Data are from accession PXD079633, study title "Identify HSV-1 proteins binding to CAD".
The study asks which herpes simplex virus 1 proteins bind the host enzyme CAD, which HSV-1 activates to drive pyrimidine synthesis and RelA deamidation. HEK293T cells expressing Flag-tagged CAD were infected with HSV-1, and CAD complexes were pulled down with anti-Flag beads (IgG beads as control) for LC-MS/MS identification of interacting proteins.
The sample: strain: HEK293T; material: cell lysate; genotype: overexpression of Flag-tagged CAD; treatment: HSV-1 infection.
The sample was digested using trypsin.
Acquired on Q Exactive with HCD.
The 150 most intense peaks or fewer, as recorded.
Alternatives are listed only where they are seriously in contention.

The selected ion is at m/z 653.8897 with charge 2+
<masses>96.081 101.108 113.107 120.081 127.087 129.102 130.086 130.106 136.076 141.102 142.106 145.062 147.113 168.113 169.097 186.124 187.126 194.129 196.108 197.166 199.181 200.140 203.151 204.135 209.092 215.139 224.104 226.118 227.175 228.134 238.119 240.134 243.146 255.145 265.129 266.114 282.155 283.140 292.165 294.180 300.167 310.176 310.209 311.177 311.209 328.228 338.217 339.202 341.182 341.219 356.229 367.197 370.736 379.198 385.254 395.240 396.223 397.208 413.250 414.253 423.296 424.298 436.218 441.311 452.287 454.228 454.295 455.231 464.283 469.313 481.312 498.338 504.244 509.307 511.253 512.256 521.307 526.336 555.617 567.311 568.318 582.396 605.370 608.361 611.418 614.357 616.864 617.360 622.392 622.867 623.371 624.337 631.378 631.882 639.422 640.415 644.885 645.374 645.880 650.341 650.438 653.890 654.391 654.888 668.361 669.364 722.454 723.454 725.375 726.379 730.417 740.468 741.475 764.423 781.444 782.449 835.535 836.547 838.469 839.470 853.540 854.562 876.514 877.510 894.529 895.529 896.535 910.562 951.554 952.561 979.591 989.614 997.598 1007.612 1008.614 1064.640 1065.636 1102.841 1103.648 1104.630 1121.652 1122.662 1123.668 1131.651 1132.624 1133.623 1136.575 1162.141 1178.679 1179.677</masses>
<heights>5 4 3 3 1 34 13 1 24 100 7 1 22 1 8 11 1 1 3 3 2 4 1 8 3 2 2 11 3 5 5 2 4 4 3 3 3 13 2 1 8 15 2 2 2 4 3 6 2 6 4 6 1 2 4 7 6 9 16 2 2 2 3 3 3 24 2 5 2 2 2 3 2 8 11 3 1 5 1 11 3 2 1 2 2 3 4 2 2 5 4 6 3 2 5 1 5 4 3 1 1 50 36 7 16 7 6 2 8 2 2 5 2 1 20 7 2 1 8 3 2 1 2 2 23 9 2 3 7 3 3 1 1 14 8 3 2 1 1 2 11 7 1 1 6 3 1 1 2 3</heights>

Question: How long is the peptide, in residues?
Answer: Residue count: 11.

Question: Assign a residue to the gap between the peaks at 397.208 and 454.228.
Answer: The difference is 57.020, which corresponds to glycine (G), residue mass 57.021.

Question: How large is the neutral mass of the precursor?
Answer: The neutral mass is 1305.765 Da, from (m/z − 1.00728) × 2.

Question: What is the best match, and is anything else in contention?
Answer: (+57.02)-KNILLTIGSYK
Match confidence: strong
Other possibilities: K(+57.02)NILLTIGSYK, very weak
Positional isomers that this scan does not fully resolve.

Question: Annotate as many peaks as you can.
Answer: 101.108 = immonium K; 129.102 = y(1)-H2O; 130.086 = y(1)-NH3; 130.106 = y(1)-H2O isotope; 136.076 = immonium Y; 145.062 = int. GS; 147.113 = y(1); 186.124 = b(1); 187.126 = b(1) isotope; 199.181 = int. IL-CO; 200.140 = int. NI-CO; 215.139 = int. LT; 227.175 = int. IL; 228.134 = int. NI; 282.155 = b(2)-H2O; 283.140 = b(2)-NH3; 292.165 = y(2)-H2O; 300.167 = b(2); 310.176 = y(2); 311.177 = y(2) isotope; 311.209 = b(5)-H2O++; 341.219 = int. NIL; 370.736 = b(6)++; 379.198 = y(3)-H2O; 385.254 = a(3); 395.240 = b(3)-H2O; 396.223 = b(3)-NH3; 397.208 = y(3); 413.250 = b(3); 414.253 = b(3) isotope; 436.218 = y(4)-H2O; 454.228 = y(4); 455.231 = y(4) isotope; 498.338 = a(4); 509.307 = b(4)-NH3; 526.336 = b(4); 567.311 = y(5); 568.318 = y(5) isotope; 622.392 = b(5)-NH3; 639.422 = b(5); 644.885 = precursor-H2O++; 645.374 = precursor-NH3++; 645.880 = precursor-NH3++ isotope; 653.890 = precursor++; 654.391 = precursor++ isotope; 654.888 = precursor++ 2nd isotope; 668.361 = y(6); 669.364 = y(6) isotope; 722.454 = b(6)-H2O; 723.454 = b(6)-H2O isotope; 740.468 = b(6); 741.475 = b(6) isotope; 764.423 = y(7)-NH3; 781.444 = y(7); 782.449 = y(7) isotope; 835.535 = b(7)-H2O; 853.540 = b(7); 876.514 = y(8)-H2O; 877.510 = y(8)-H2O isotope; 894.529 = y(8); 895.529 = y(8) isotope; 896.535 = y(8) 2nd isotope; 910.562 = b(8); 979.591 = b(9)-H2O; 997.598 = b(9); 1007.612 = y(9); 1008.614 = y(9) isotope; 1103.648 = y(10)-H2O; 1104.630 = y(10)-NH3; 1121.652 = y(10); 1122.662 = y(10) isotope; 1123.668 = y(10) 2nd isotope